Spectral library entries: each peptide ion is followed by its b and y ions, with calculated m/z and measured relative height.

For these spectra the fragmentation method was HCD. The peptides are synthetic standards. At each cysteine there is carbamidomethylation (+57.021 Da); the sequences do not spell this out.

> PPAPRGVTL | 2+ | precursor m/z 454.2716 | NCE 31
-----
  (132.102; 5) "y1"
  (195.113; 3) "b2"
  (233.150; 5) "y2"
  (266.150; 2) "b3"
  (321.700; 1) "y6²⁺"
  (388.724; 2) "b8²⁺"
  (405.745; 35) "y8²⁺"
  (642.393; 34) "y6"
  (675.394; 1) "b7"
  (713.430; 21) "y7"
  (776.441; 1) "b8"
  (810.483; 100) "y8"
-----

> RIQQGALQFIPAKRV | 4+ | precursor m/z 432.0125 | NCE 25
-----
  (199.629; 8) "b3²⁺"
  (263.658; 23) "b4²⁺"
  (270.192; 30) "b2"
  (274.187; 2) "y2"
  (285.690; 29) "y5²⁺"
  (292.169; 42) "b5²⁺"
  (320.199; 2) "y8³⁺"
  (327.688; 6) "b6²⁺"
  (342.232; 4) "y6²⁺"
  (357.894; 16) "y9³⁺"
  (384.230; 7) "b7²⁺"
  (398.251; 60) "b3"
  (402.282; 1) "y3"
  (415.766; 24) "y7²⁺"
  (448.259; 1) "b8²⁺"
  (473.319; 4) "y4"
  (479.795; 74) "y8²⁺"
  (526.310; 9) "b4"
  (536.337; 91) "y9²⁺"
  (570.372; 100) "y5"
  (571.856; 30) "y10²⁺"
  (583.331; 50) "b5"
  (600.367; 62) "y11²⁺"
  (654.368; 36) "b6"
  (664.396; 11) "y12²⁺"
  (683.456; 16) "y6"
  (767.452; 4) "b7"
  (830.525; 25) "y7"
  (895.511; 2) "b8"
  (958.583; 4) "y8"
-----

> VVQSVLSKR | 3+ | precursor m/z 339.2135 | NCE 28
-----
  (175.119; 38) "y1"
  (199.144; 24) "b2"
  (252.169; 18) "y4²⁺"
  (301.703; 11) "y5²⁺"
  (303.214; 13) "y2"
  (327.203; 4) "b3"
  (345.219; 22) "y6²⁺"
  (390.246; 100) "y3"
  (409.248; 33) "y7²⁺"
  (414.235; 4) "b4"
  (458.782; 29) "y8²⁺"
  (503.330; 80) "y4"
  (602.398; 36) "y5"
  (689.430; 87) "y6"
  (817.489; 7) "y7"
-----

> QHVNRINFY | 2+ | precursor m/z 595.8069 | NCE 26
-----
  (182.081; 24) "y1"
  (266.125; 22) "b2"
  (329.150; 43) "y2"
  (365.193; 16) "b3"
  (374.714; 2) "b6²⁺"
  (431.736; 17) "b7²⁺"
  (443.193; 12) "y3"
  (479.236; 1) "b4"
  (505.270; 37) "b8²⁺"
  (531.778; 44) "y8²⁺"
  (556.277; 4) "y4"
  (635.337; 3) "b5"
  (712.378; 11) "y5"
  (748.421; 11) "b6"
  (826.421; 62) "y6"
  (862.464; 14) "b7"
  (925.489; 100) "y7"
  (1062.548; 2) "y8"
-----

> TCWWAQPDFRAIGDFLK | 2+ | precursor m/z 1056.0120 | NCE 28
-----
  (147.113; 14) "y1"
  (260.197; 19) "y2"
  (262.086; 46) "b2"
  (407.265; 32) "y3"
  (448.165; 42) "b3"
  (579.314; 23) "y5"
  (634.244; 24) "b4"
  (705.281; 25) "b5"
  (832.433; 28) "y14²⁺"
  (833.340; 15) "b6"
  (925.473; 34) "y15²⁺"
  (1066.604; 44) "y9"
  (1278.684; 100) "y11"
  (1406.743; 23) "y12"
  (1477.780; 30) "y13"
  (1663.859; 23) "y14"
-----